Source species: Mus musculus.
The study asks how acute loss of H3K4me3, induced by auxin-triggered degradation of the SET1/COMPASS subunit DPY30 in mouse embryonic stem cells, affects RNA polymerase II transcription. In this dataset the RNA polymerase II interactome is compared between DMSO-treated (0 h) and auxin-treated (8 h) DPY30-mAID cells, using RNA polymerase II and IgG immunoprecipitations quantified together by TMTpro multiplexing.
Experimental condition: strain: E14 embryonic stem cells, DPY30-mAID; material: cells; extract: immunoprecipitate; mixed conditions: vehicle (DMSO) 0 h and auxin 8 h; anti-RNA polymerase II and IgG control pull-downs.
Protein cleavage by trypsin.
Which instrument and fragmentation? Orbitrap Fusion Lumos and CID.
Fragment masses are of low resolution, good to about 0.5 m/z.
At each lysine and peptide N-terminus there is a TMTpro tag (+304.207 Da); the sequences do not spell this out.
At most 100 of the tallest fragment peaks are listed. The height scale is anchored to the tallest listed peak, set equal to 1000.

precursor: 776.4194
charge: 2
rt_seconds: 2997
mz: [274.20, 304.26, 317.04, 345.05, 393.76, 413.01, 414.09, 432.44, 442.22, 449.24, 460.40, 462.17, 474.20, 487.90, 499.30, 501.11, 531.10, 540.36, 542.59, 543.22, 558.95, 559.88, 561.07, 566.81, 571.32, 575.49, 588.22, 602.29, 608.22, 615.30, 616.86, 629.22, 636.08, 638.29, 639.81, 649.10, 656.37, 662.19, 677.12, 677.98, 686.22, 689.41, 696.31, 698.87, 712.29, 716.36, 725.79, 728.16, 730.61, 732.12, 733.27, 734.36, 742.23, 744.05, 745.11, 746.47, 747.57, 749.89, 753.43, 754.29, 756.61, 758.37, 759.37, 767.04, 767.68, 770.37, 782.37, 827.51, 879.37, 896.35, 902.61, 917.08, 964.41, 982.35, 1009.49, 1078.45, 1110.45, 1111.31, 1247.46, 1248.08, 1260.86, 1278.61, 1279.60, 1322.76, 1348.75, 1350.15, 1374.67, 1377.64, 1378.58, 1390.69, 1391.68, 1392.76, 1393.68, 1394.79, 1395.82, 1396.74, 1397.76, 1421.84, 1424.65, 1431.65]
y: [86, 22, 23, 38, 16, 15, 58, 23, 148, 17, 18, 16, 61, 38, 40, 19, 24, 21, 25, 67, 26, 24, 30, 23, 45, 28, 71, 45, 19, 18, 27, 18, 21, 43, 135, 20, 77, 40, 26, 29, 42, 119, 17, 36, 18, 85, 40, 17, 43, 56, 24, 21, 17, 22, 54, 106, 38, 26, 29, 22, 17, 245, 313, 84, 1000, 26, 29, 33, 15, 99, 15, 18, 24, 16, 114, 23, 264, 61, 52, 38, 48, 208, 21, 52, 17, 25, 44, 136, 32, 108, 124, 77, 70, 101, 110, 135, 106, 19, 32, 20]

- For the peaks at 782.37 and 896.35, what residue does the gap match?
  Observed 113.98, residue mass 114.04, matched to asparagine (N).

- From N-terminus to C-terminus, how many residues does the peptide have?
  11 residues in total.

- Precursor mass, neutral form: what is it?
  Evaluating 2 × (m/z − 1.00728) gives 1550.824 Da.

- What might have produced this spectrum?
  1. HTINGHNAEVR (confidence 0.99)

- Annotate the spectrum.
  274.20 (y2), 442.22 (b1), 474.20 (y4), 543.22 (b2), 571.32 (y5-NH3), 588.22 (y5), 638.29 (b3-H2O), 639.81 (b9++), 656.37 (b3), 689.41 (b10++), 753.43 (b4-NH3), 767.68 (parent-H2O++), 770.37 (b4), 782.37 (y7), 827.51 (b5), 896.35 (y8), 964.41 (b6), 1009.49 (y9), 1078.45 (b7), 1110.45 (y10), 1111.31 (y10 13C), 1278.61 (b9), 1279.60 (b9 13C), 1377.64 (b10), 1378.58 (b10 13C)

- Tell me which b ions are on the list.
  b1, b2, b3, b4, b5, b6, b7, b9 and b10.